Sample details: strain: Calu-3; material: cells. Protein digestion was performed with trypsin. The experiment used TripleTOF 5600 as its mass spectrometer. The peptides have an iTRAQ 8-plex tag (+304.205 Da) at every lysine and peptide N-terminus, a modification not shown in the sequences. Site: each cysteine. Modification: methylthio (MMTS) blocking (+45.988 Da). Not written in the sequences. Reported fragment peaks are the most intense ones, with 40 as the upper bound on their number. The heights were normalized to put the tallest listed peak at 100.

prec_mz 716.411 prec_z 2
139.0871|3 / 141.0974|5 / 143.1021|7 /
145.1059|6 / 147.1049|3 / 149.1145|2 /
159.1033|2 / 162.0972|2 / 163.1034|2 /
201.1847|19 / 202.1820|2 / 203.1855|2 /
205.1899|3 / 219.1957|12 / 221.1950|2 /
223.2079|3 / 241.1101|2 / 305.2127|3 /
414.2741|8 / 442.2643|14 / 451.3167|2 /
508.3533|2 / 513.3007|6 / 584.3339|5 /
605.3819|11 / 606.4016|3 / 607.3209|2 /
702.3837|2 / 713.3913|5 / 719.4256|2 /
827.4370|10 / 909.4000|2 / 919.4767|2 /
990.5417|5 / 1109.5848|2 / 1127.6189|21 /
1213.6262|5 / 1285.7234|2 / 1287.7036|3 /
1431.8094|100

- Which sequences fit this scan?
  HAAENPGK
Estimated confidence: confident
Competing matches: -

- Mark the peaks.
  414.2741 (a1); 442.2643 (b1); 451.3167 (y1); 513.3007 (b2); 584.3339 (b3); 605.3819 (y3); 713.3913 (b4); 719.4256 (y4); 827.4370 (b5); 990.5417 (y7)